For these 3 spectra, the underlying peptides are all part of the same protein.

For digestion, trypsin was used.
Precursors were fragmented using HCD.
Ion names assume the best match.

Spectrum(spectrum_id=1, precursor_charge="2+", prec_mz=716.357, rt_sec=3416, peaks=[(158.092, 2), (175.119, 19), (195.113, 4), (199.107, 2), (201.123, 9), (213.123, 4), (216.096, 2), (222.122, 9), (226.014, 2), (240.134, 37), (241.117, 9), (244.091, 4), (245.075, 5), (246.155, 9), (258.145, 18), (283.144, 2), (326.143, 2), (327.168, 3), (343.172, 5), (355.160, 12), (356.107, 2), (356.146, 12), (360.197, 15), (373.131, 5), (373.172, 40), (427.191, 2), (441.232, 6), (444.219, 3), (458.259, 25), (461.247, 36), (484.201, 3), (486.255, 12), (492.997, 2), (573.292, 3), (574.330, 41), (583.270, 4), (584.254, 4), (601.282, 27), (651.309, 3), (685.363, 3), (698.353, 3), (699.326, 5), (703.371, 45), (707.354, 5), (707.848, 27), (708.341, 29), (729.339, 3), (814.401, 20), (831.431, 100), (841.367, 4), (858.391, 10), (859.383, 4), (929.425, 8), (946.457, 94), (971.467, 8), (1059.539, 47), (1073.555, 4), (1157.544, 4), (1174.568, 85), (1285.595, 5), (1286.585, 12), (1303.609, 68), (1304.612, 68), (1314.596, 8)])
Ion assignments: 175.12 -> y1, 246.16 -> y2, 360.20 -> y3, 461.25 -> y4, 574.33 -> y5, 703.37 -> y6, 831.43 -> y7, 946.46 -> y8, 1059.54 -> y9, 1174.57 -> y10, 1303.61 -> y11, 258.15 -> b2, 373.17 -> b3, 486.26 -> b4, 601.28 -> b5, 729.34 -> b6, 858.39 -> b7, 971.47 -> b8, 158.09 -> y1-NH3, 343.17 -> y3-NH3, 444.22 -> y4-NH3, 685.36 -> y6-H2O, 814.40 -> y7-NH3, 929.43 -> y8-NH3, 1157.54 -> y10-NH3, 1285.60 -> y11-H2O, 1286.59 -> y11-NH3, 240.13 -> b2-H2O, 241.12 -> b2-NH3, 355.16 -> b3-H2O, 356.15 -> b3-NH3, 583.27 -> b5-H2O, 584.25 -> b5-NH3, 458.26 -> a4, 573.29 -> a5, 707.35 -> parent-H2O^2+, 707.85 -> parent-NH3^2+, 216.10 -> int TN, 244.09 -> int DQ, 245.08 -> int ED, 1304.61 -> y11 13C
Plausible peptides:
  KEDIDQEITNAR (confident, 99%)

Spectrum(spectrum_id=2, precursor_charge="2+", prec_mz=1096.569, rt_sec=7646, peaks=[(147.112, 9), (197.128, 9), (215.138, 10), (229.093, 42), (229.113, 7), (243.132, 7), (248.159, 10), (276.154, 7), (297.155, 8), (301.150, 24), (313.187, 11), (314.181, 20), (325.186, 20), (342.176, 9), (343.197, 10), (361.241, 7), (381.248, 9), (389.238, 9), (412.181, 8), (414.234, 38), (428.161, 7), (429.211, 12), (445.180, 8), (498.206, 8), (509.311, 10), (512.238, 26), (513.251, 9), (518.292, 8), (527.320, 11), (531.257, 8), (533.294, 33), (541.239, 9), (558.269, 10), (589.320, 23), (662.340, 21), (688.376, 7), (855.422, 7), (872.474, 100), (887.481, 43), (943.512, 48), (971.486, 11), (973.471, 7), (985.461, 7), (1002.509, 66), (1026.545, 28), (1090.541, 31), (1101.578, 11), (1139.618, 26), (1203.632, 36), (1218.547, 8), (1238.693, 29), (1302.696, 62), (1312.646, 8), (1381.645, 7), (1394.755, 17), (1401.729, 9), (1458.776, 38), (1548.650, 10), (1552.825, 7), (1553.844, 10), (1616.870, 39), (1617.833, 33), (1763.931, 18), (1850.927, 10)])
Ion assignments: 147.11 -> y1, 248.16 -> y2, 361.24 -> y3, 533.29 -> y5, 662.34 -> y6, 872.47 -> y8, 943.51 -> y9, 1090.54 -> y10, 1203.63 -> y11, 1302.70 -> y12, 1458.78 -> y14, 1616.87 -> y16, 1763.93 -> y17, 1850.93 -> y18, 229.09 -> b3, 342.18 -> b4, 429.21 -> b5, 1026.55 -> y10-CH4SO, 1238.69 -> y12-CH4SO, 412.18 -> b5-NH3, 558.27 -> b6-H2O, 971.49 -> b11-H2O, 314.18 -> a4, 197.13 -> int IT-H2O, 215.14 -> int IT, 512.24 -> int PLEGD
Plausible peptides:
  GGNLSFGTGVVIM[+15.9949]APLEGDITK (confident, 99%)

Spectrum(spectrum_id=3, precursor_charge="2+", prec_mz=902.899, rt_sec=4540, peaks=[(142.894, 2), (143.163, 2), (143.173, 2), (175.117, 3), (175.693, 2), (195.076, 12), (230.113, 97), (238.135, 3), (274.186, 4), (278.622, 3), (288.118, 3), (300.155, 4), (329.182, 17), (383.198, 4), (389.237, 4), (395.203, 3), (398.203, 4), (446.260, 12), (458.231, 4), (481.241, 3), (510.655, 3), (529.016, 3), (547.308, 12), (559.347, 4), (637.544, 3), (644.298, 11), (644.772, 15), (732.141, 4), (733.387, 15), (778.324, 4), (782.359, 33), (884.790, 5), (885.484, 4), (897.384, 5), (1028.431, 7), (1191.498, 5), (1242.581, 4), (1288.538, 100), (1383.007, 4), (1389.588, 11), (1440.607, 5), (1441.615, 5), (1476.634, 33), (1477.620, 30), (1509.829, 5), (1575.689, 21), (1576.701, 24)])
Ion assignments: 175.12 -> y1, 395.20 -> y3, 782.36 -> y6, 897.38 -> y7, 1028.43 -> y8, 1191.50 -> y9, 1288.54 -> y10, 644.77 -> y10^2+, 1389.59 -> y11, 1476.63 -> y12, 1575.69 -> y13, 230.11 -> b2, 329.18 -> b3, 398.20 -> b4-H2O, 1576.70 -> y13 13C
Plausible peptides:
  TQVSTPYMDYSHGYR (confident, 99%)

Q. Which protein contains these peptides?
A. Uncharacterized protein (B9G79_09075, A0A1Z3NDC5, Bdellovibrio bacteriovorus).

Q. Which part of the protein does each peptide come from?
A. KEDIDQEITNAR (40-51), GGNLSFGTGVVIMAPLEGDITK (111-132), TQVSTPYMDYSHGYR (149-163).

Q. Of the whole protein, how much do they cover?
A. 49 out of 319 residues (15%).